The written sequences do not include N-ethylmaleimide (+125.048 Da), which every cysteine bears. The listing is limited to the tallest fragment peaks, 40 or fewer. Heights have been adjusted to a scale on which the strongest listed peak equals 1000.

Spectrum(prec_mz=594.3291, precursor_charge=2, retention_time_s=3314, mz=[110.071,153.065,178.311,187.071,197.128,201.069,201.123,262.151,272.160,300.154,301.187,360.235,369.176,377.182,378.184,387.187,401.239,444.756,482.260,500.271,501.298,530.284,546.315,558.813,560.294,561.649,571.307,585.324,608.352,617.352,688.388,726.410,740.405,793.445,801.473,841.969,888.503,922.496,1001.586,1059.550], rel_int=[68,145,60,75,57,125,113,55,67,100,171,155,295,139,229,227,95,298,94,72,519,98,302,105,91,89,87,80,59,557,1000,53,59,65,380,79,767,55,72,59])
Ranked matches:
1) ADISLAAWGRK, probability 99%
PTMs: none | Precursor error: -1.9 ppm | Matched intensity: 76% | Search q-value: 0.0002 | Neutral mass: 1186.644 Da | Cleavage: one end was not made by the enzyme | Order taken from the database: G9-K11
Fragment annotation:
688.388 → y6
888.503 → y8
617.352 → y5
501.298 → y9^2
801.473 → y7
546.315 → y4
444.756 → y8^2
369.176 → b4-H2O
387.187 → b4
360.235 → y3
201.123 → IS internal
558.813 → y10^2
300.154 → b3
401.239 → y7^2
482.260 → b5-H2O
571.307 → b6
585.324 → prec-H2O^2
187.071 → b2
1001.586 → y9
500.271 → b5
272.160 → a3

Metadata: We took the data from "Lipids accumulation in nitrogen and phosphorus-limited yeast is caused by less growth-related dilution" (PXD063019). The study's record names Yarrowia lipolytica and Rhodotorula toruloides. Conditions of this sample: strain: IFO0880; material: cells; method: label-free data-dependent acquisition, Orbitrap Fusion Lumos. For digestion, trypsin was used. Acquired with HCD fragmentation.